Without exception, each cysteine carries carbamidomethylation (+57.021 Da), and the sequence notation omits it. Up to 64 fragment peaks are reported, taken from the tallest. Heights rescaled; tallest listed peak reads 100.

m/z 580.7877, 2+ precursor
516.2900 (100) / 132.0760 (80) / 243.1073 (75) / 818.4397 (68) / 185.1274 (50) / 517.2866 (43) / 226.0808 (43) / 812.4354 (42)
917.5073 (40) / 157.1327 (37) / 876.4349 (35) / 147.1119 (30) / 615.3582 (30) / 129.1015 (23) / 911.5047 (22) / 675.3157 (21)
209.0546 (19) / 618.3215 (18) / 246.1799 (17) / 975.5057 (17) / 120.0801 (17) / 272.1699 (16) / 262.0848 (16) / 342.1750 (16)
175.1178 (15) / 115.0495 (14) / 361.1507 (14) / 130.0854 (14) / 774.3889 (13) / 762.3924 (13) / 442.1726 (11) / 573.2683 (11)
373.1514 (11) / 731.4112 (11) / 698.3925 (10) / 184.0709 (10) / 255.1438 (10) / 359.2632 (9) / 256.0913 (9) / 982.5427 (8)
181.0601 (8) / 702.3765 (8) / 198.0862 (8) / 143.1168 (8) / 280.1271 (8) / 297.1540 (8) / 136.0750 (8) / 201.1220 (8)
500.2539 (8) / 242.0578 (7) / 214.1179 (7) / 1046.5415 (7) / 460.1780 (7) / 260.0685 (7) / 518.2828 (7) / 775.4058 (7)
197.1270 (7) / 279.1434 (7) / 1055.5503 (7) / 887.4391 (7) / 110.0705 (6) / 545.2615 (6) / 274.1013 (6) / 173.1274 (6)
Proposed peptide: GSELVGWAEGR
Chance of being right: 0.90
Molecular formula: C50H77N15O17
Precursor mass error: -1.2 ppm
Share of listed intensity explained: 6%
Neutral mass: 1159.561 Da
Fragment annotation:
516.2900 (100) ? / 132.0760 (80) ? / 243.1073 (75) ? / 818.4397 (68) ? / 185.1274 (50) ? / 517.2866 (43) ? / 226.0808 (43) ? / 812.4354 (42) ?
917.5073 (40) ? / 157.1327 (37) ? / 876.4349 (35) ? / 147.1119 (30) ? / 615.3582 (30) ? / 129.1015 (23) ? / 911.5047 (22) ? / 675.3157 (21) y6
209.0546 (19) ? / 618.3215 (18) ? / 246.1799 (17) ? / 975.5057 (17) ? / 120.0801 (17) ? / 272.1699 (16) ? / 262.0848 (16) ? / 342.1750 (16) ?
175.1178 (15) y1 / 115.0495 (14) ? / 361.1507 (14) ? / 130.0854 (14) ? / 774.3889 (13) y7 / 762.3924 (13) ? / 442.1726 (11) ? / 573.2683 (11) ?
373.1514 (11) ? / 731.4112 (11) ? / 698.3925 (10) ? / 184.0709 (10) ? / 255.1438 (10) ? / 359.2632 (9) ? / 256.0913 (9) b3-H2O / 982.5427 (8) ?
181.0601 (8) ? / 702.3765 (8) ? / 198.0862 (8) ? / 143.1168 (8) ? / 280.1271 (8) ? / 297.1540 (8) ? / 136.0750 (8) ? / 201.1220 (8) ?
500.2539 (8) y9-NH3++ / 242.0578 (7) ? / 214.1179 (7) ? / 1046.5415 (7) ? / 460.1780 (7) ? / 260.0685 (7) ? / 518.2828 (7) ? / 775.4058 (7) ?
197.1270 (7) ? / 279.1434 (7) ? / 1055.5503 (7) ? / 887.4391 (7) ? / 110.0705 (6) ? / 545.2615 (6) ? / 274.1013 (6) b3 / 173.1274 (6) ?

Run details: Biological source: Homo sapiens. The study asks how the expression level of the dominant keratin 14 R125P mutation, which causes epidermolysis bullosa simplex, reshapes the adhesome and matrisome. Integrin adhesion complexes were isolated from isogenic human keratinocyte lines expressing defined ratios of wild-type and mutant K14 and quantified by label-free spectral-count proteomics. The sample: material: integrin adhesion complexes from keratinocytes; time: 72 h culture; extract: DTBP-crosslinked integrin adhesion complex isolation, in-gel trypsin digestion. The digest was prepared with trypsin. The measurements were made on Q Exactive HF.